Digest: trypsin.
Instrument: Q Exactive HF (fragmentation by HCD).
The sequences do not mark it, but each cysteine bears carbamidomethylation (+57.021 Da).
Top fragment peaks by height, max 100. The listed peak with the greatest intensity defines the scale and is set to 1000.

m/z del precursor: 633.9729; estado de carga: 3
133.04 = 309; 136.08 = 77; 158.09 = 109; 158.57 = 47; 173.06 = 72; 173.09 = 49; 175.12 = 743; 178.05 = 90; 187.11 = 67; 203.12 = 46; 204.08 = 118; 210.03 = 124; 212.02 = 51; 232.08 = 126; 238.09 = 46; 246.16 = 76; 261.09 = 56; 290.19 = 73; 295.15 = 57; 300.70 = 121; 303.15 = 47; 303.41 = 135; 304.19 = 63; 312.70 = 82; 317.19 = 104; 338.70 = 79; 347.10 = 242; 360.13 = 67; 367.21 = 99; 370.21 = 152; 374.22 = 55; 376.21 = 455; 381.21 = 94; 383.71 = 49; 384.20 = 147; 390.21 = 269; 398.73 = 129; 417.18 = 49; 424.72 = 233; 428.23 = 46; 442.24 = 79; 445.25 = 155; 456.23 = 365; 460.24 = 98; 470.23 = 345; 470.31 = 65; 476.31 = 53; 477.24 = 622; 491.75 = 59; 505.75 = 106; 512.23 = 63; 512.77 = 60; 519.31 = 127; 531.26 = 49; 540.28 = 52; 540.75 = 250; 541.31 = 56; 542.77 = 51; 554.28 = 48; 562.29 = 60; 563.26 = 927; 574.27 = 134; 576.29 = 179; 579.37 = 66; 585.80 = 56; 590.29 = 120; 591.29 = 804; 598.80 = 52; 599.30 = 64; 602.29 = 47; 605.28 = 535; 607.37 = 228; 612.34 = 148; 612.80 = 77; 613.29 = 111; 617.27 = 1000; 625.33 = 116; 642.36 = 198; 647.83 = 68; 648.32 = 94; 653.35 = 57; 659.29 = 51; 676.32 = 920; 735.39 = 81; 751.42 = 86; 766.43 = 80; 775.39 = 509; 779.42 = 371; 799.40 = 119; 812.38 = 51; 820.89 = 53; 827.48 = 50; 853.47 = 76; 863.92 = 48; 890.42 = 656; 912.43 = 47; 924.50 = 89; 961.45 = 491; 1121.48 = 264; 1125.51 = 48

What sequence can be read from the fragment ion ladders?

Since the precursor at m/z 633.9729 has charge 3+, its neutral mass is 1898.897 Da.

Here is the y series, read from the C-terminus and starting from water plus a proton (19.018):
y1 175.12: +156.10 = R
y2 246.16: +71.04 = A
y3 317.19: +71.03 = A
y4 445.25: +128.06 = Q
y5 605.28: +160.03 = C(+57.02)
y6 676.32: +71.04 = A
y7 775.39: +99.07 = V
y8 890.42: +115.03 = D
y9 961.45: +71.03 = A
y10 1121.48: +160.03 = C(+57.02)
From the last y ion to the whole peptide (MH+): 778.42 = unidentified residues

With a proton (1.007) as the starting point, the b ladder from the N-terminus reads:
b2 173.06: +172.05 = maybe D + G; order not shown
b4 442.24: +269.18 = maybe L/I + R; order not shown
b5 541.31: +99.07 = V
b6 642.36: +101.05 = T
b7 779.42: +137.06 = H
b? 1125.51: +346.09 = maybe C(+57.02) + W; order not shown

That gives [gap 172.05][gap 269.18]VTHCADVACQAAR; these steps do not settle the rest.

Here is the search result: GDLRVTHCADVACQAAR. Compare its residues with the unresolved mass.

172.05 Da is GD, whose residues add up to 172.048.
269.18 Da is LR, whose residues add up to 269.185.
Its calculated mass is 1898.884 Da, and the precursor gives 1898.897.

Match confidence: 99%
Explained peaks: 133.04 -> imm. C(cam) | 158.09 -> y1-NH3 | 173.06 -> b2 | 175.12 -> y1 | 204.08 -> internal-CA-CO | 232.08 -> internal-CA | 246.16 -> y2 | 303.15 -> y5^2 | 317.19 -> y3 | 347.10 -> internal-CAD | 360.13 -> internal-ACQ | 381.21 -> b7-H2O^2 | 390.21 -> b7^2 | 428.23 -> y4-NH3 | 442.24 -> b4 | 445.25 -> y4 | 470.23 -> b8^2 | 470.31 -> internal-LRVT | 505.75 -> b9^2 | 541.31 -> b5 | 563.26 -> b10^2 | 605.28 -> y5 | 612.80 -> b11^2 | 613.29 -> b11^2 iso1 | 625.33 -> b6-NH3 | 642.36 -> b6 | 648.32 -> b12^2 | 659.29 -> y6-NH3 | 676.32 -> y6 | 751.42 -> a7 | 775.39 -> y7 | 779.42 -> b7 | 890.42 -> y8 | 961.45 -> y9 | 1121.48 -> y10 | 1125.51 -> b10
Likely also present: ALCASLVQGGHR [z=2] - 554.28 -> y5 | 653.35 -> y6 | 853.47 -> y8 | 924.50 -> y9